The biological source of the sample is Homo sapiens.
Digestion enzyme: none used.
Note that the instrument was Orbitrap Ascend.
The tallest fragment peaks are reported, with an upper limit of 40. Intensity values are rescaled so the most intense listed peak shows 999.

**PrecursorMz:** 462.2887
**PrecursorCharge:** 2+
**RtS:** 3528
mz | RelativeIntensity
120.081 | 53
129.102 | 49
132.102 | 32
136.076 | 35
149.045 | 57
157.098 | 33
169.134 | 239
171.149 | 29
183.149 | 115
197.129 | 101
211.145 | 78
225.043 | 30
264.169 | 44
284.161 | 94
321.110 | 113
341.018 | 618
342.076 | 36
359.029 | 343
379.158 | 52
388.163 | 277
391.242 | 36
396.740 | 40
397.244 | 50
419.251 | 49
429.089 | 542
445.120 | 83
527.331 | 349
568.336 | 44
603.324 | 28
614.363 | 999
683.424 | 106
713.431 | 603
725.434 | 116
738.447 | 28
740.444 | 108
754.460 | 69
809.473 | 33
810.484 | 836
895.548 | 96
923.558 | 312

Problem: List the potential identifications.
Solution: LPVSPARAL
Assignment confidence: confident

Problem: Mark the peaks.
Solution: 132.102 -> y1 | 169.134 -> internal-PV-CO | 183.149 -> a2 | 197.129 -> internal-PV | 211.145 -> b2 | 264.169 -> y5²⁺ | 284.161 -> internal-PVS | 396.740 -> b8²⁺ | 397.244 -> b4 | 527.331 -> y5 | 614.363 -> y6 | 713.431 -> y7 | 810.484 -> y8

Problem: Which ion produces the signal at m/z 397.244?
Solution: You are looking at b4 at m/z 397.244, which corresponds to the first 4 residues (LPVS), charge 1+.

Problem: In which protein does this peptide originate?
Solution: Disintegrin and metalloproteinase domain-containing protein 12 (ADAM12, O43184), residues 6 to 14.